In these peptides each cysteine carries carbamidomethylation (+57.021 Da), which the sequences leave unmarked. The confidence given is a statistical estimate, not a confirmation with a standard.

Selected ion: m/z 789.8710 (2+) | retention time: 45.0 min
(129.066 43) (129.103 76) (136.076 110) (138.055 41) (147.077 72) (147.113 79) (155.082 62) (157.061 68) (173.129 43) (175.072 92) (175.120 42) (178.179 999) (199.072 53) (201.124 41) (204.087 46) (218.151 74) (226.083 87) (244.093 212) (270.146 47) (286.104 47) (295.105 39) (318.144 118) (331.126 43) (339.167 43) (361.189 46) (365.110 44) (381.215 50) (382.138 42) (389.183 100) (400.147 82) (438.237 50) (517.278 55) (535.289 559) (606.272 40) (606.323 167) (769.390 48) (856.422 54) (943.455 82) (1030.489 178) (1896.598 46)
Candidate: SSSSSLSSSYAPGYAK (very strong, 99%)
Chemical formula: C67H103N17O27
Theoretical neutral mass: 1577.7209 Da
Bonds covered: 11 of 15
Protein match: Contactin-associated protein-like 2 (Cntnap2, Q9CPW0)
Position in protein: 49-64
Precursor neutral mass: 1577.727 Da
Termini: one end was not made by the enzyme
Peak assignments:
mz,ion
129.10,y1-18
136.08,imm Y
147.08,a2
147.11,y1
155.08,PG internal
157.06,b2-18
175.07,b2
201.12,y2-17
218.15,y2
244.09,b3-18
318.14,PGY internal
331.13,b4-18
381.22,y3
389.18,YAPG internal
438.24,y4
535.29,y5
606.32,y6
769.39,y7
856.42,y8
943.46,y9
1030.49,y10

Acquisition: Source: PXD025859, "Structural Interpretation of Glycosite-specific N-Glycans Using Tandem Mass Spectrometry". Experimental condition: organism: Mus musculus; material: brain; treatment: fucosidase. The digestion used trypsin. Mass spectrometer: Orbitrap Fusion Lumos. Fragmentation method: HCD.